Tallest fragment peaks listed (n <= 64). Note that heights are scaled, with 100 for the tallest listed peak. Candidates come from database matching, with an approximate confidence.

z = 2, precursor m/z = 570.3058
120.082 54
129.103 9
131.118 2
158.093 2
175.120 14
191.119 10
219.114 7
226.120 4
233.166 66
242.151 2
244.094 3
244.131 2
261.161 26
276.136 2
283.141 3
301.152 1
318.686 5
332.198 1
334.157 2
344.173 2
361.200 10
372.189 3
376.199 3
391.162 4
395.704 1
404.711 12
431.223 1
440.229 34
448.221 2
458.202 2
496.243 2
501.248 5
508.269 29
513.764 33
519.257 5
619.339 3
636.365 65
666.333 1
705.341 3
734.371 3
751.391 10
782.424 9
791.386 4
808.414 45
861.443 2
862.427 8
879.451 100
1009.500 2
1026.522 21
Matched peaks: 175.12 -> y1 +R, 361.20 -> y2 +W, 508.27 -> y3 +F, 636.37 -> y4 +K, 318.69 -> y4^2, 751.39 -> y5 +D, 376.20 -> y5^2, 808.41 -> y6 +G, 404.71 -> y6^2, 879.45 -> y7 +A, 440.23 -> y7^2, 1026.52 -> y8 +F, 513.76 -> y8^2, 261.16 -> b2 +IF, 332.20 -> b3 +A, 158.09 -> y1-NH3, 344.17 -> y2-NH3, 619.34 -> y4-NH3, 734.37 -> y5-NH3, 791.39 -> y6-NH3, 395.70 -> y6-H2O^2, 861.44 -> y7-H2O, 862.43 -> y7-NH3, 431.22 -> y7-H2O^2, 1009.50 -> y8-NH3, 233.17 -> a2, 191.12 -> int(FA-CO), 219.11 -> int(FA), 244.09 -> int(AGD), 244.13 -> int(DK), 276.14 -> int(FAG), 301.15 -> int(GDK), 334.16 -> int(FW), 372.19 -> int(AGDK), 391.16 -> int(FAGD), 448.22 -> int(GDKF), 120.08 -> imm(F)
Likeliest peptide: IFAGDKFWR [99%]
Modified residues: none | Formula: C56H78N14O12 | Theoretical neutral mass: 1138.5924 Da | Precursor mass error: +4.1 ppm | Intensity explained: 93% | Backbone bonds with an ion: 8 of 8 | From protein: 72 kDa type IV collagenase (MMP2, P08253) | Location: 582-590 | Observed mass: 1138.597 Da

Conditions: The origin of the sample is Homo sapiens. Precursor fragmentation: HCD.